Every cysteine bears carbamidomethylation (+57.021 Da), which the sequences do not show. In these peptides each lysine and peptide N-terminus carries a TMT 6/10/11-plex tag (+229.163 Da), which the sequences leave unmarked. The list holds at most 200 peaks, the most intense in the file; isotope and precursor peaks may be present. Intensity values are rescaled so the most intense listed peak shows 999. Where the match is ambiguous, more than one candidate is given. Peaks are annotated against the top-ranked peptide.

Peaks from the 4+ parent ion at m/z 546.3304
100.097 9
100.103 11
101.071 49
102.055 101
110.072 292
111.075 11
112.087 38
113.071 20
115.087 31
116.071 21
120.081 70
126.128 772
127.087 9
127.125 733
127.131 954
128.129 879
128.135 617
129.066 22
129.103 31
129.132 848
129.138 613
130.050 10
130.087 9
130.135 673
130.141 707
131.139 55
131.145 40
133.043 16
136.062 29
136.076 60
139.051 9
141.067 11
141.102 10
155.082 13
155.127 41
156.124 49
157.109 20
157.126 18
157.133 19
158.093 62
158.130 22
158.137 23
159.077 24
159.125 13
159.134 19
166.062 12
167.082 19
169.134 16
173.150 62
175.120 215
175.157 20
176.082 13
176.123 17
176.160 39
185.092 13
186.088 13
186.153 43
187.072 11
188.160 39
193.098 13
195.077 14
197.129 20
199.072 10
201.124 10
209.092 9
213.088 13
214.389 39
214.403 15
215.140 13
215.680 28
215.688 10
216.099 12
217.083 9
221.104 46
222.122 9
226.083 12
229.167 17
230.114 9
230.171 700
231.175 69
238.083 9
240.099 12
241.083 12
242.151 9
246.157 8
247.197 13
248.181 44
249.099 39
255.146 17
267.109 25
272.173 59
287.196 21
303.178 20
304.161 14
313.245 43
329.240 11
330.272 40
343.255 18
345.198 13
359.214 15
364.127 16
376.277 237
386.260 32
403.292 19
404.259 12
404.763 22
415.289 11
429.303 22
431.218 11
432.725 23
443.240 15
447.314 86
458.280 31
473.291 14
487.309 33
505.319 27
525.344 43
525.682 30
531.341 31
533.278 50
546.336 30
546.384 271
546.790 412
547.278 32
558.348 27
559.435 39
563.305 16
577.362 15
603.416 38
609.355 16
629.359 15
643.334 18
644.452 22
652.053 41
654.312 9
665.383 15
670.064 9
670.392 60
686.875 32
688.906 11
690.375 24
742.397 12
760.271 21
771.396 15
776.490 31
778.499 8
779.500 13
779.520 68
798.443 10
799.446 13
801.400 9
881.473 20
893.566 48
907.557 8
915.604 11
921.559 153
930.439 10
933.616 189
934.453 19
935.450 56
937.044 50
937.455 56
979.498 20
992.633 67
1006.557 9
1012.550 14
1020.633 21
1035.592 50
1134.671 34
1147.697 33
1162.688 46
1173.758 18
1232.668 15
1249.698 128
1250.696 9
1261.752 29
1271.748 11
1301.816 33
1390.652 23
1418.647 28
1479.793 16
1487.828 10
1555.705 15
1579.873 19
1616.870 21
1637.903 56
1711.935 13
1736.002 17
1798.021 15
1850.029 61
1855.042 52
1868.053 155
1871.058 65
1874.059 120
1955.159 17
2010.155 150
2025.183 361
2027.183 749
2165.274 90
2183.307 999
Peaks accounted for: 102.055 -> E immonium, 126.128 -> tag reporter, 127.125 -> tag reporter, 127.131 -> tag reporter, 128.129 -> tag reporter, 128.135 -> tag reporter, 129.132 -> tag reporter, 129.138 -> tag reporter, 130.135 -> tag reporter, 130.141 -> tag reporter, 131.139 -> tag reporter, 131.145 -> tag reporter, 136.076 -> Y immonium, 230.171 -> tag ion, 231.175 -> tag ion isotope, 376.277 -> y1, 404.259 -> b3^2, 429.303 -> y2-18, 447.314 -> y2, 546.336 -> prec^4, 559.435 -> a1, 644.452 -> b2, 779.520 -> a3, 798.443 -> y10^2, 893.566 -> a4, 915.604 -> y4-18, 921.559 -> b4, 933.616 -> y4, 992.633 -> a5, 1020.633 -> b5, 1134.671 -> b6, 1162.688 -> y6, 1232.668 -> b7-17, 1249.698 -> b7, 1250.696 -> b7 isotope, 1261.752 -> y7, 1736.002 -> b9
Match: KGYNVNDEKAK
Confidence: 90%
Next best: none close
Chemical formula: C86[13C]16H168N20[15N]4O27
Calculated mass: 2181.2929 Da
Precursor mass error: -0.2 ppm
Bond coverage: 9 of 10
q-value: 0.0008
Protein match: Brain acid soluble protein 1 (BASP1, P80723)
Neutral mass: 2181.292 Da

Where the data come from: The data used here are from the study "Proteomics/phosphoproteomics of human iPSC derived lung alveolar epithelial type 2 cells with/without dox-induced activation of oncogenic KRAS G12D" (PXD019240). The sample was obtained from Homo sapiens. Experimental condition: strain: iPSC line with NKX2-1 GFP and SFTPC tdTomato reporters; material: iPSC-derived alveolar epithelial type 2 cells; genotype: doxycycline-inducible KRAS G12D in AAVS1; extract: whole proteome; tmt mix: doxycycline vs vehicle. Digestion protease: trypsin. The instrument was Q Exactive HF-X. Note that fragments of known charge are reported as if singly charged.